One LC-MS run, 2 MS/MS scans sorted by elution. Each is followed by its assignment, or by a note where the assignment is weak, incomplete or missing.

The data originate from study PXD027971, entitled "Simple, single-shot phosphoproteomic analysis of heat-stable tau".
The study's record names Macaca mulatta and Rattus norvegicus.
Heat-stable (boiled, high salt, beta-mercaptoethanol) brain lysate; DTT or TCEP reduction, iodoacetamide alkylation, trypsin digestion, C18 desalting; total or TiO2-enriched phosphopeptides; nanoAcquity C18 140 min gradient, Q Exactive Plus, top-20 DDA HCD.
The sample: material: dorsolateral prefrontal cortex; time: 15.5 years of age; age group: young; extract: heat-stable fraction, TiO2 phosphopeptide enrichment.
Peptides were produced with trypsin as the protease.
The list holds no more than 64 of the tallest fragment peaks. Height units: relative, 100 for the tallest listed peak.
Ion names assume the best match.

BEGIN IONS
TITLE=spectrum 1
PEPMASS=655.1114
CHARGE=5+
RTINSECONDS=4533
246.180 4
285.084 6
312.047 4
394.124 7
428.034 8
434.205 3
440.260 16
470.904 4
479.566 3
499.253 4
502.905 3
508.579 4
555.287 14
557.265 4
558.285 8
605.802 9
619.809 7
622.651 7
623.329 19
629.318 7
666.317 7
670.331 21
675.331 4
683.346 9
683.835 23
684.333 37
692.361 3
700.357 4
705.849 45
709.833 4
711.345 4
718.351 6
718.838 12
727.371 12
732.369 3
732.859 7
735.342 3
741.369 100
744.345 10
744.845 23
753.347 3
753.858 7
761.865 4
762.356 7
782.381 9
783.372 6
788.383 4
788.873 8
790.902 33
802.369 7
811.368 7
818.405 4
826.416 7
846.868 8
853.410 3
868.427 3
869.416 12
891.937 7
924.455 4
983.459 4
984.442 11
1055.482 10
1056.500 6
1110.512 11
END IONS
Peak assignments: y2 246.180, y4 440.260, b15(3+) 470.904, y5 555.287, b6 558.285, b7 629.318, y6-18 666.317, b14(2+) 670.331, y13-17(2+) 675.331, y13(2+) 683.835, y6 684.333, b8 700.357, b15(2+) 705.849, y14-18(2+) 718.351, y14-17(2+) 718.838, b16-18(2+) 732.369, b16-17(2+) 732.859, b16(2+) 741.369, y15-98(2+) 761.865, b17-17(2+) 782.381, b17(2+) 790.902, b18(2+) 826.416, y8 869.416, y9 983.459
Top candidate: TAAKGEAAAERPGEAAVAS(+79.97)SPSKANGQEN(+0.98)GHVK
Certainty: 0.85
Theoretical neutral mass: 3270.5266 Da
Error: -1.8 ppm
Measured neutral mass: 3270.521 Da

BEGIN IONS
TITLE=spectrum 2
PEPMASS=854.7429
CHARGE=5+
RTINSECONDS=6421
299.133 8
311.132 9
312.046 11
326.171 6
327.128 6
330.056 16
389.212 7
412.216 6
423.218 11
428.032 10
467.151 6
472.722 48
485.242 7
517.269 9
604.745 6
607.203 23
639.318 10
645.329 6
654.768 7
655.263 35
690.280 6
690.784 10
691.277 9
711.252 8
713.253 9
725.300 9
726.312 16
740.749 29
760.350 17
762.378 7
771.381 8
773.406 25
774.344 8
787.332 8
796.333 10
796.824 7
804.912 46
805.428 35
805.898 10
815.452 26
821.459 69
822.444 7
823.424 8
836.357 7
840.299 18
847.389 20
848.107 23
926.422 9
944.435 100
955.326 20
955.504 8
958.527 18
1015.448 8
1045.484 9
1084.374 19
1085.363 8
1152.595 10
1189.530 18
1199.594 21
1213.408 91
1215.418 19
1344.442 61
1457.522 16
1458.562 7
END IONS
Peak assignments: y3 389.212, y8(2+) 472.722, y4 517.269, b10(2+) 607.203, y5 645.329, b6 711.252, y6 760.350, b7 840.299, y7 847.389, y8-18 926.422, y8 944.435, b8 955.326, y9 1045.484, b9 1084.374, y11 1189.530, b10 1213.408, b11 1344.442, b12 1457.522
Top candidate: DLHDDDEDEEMLETADGESMNTEESNQGSTPSDQQQNK as its M+1 isotope
Certainty: 0.70
Not ruled out: DLHDDDEDEEMLETADGESMNTEESN(+0.98)QGSTPSDQQQNK (prob. 0.10); DLHDDDEDEEMLETADGESMN(+0.98)TEESNQGSTPSDQQQNK (prob. 0.05)
The 1 Da shift has two readings: isotope or deamidation.
Source protein: Protein phosphatase 1 regulatory inhibitor subunit 2 (PPP1R2, F6T1H7)
Measured neutral mass: 4268.678 Da (M+1 peak)